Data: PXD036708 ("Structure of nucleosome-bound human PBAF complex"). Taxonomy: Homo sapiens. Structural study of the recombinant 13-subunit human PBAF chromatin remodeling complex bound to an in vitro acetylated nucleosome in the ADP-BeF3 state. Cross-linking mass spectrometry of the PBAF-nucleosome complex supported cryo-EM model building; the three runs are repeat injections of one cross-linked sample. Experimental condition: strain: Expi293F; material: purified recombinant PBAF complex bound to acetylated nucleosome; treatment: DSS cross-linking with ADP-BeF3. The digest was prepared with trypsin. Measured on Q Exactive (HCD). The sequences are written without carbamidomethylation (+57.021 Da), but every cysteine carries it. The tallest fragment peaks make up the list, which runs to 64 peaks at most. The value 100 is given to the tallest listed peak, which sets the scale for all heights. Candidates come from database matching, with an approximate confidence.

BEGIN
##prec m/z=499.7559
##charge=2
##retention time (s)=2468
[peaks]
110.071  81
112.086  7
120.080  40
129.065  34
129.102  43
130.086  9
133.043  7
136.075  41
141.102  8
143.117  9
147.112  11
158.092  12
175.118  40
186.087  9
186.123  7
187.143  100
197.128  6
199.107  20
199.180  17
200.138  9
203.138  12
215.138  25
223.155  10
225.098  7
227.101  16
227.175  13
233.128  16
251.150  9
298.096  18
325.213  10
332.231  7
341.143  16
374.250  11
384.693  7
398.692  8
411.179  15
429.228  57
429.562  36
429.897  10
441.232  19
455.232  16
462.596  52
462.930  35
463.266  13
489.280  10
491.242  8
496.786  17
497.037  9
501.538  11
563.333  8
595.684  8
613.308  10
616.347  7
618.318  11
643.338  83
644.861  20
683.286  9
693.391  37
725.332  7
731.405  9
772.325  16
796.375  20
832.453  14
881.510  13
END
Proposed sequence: AGGSLCHILA
Chance of being right: 70%
Neutral mass: 997.497 Da
Assigned peaks: 110.071 imm(H), 129.065 b2, 133.043 imm(C(cam)), 158.092 a3, 186.087 b3, 203.138 y2, 398.692 b8^2+, 455.232 b9^2+, 491.242 precursor-NH3^2+, 613.308 y5, 683.286 b7, 796.375 b8